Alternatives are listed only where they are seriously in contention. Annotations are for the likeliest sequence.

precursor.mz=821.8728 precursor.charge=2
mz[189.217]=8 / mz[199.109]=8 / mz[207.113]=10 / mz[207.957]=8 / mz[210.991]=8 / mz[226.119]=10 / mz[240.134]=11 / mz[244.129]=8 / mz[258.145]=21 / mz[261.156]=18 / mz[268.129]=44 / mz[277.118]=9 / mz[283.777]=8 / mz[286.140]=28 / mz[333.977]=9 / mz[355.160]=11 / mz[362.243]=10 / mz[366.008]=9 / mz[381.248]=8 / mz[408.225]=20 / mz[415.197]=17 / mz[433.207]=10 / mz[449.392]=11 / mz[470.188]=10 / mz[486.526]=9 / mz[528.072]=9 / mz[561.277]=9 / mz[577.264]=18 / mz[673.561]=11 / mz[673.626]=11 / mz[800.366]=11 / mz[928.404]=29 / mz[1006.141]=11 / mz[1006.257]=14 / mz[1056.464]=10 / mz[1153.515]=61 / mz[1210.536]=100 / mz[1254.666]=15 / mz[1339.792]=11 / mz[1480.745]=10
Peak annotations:
mz,ion
261.156,y2 +NK
408.225,y3 +F
928.404,y7
1056.464,y8 +Q
1153.515,y9 +P
577.264,y9++
1210.536,y10 +G
199.109,b2 +(+27.99)-IG
286.140,b3 +S
433.207,b4 +F
244.129,y2-NH3
268.129,b3-H2O
415.197,b4-H2O
258.145,a3
226.119,internal-PQ
277.118,internal-EF
355.160,internal-PQE
470.188,internal-PQED
Leading candidate: (+27.99)-IGSFGPQEDEFFNK (85%)
PTMs: formylation on the N-terminus | Formula: C75H103N17O25 | Monoisotopic mass: 1641.7311 Da | Precursor error: -0.0 ppm | Matched intensity: 66% | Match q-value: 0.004 | Source protein: Acetyl-CoA carboxylase (ACC1, Q00955) | Position in protein: 1593-1606 | Taxon: Saccharomyces cerevisiae

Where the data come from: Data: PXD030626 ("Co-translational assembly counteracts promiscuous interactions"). The sample comes from Saccharomyces cerevisiae. Experimental condition: material: affinity pull-down eluate. The proteins were cleaved with trypsin. MS used: Orbitrap Fusion Lumos. Processing: isotope clusters collapsed and converted to charge 1; other peaks left as measured.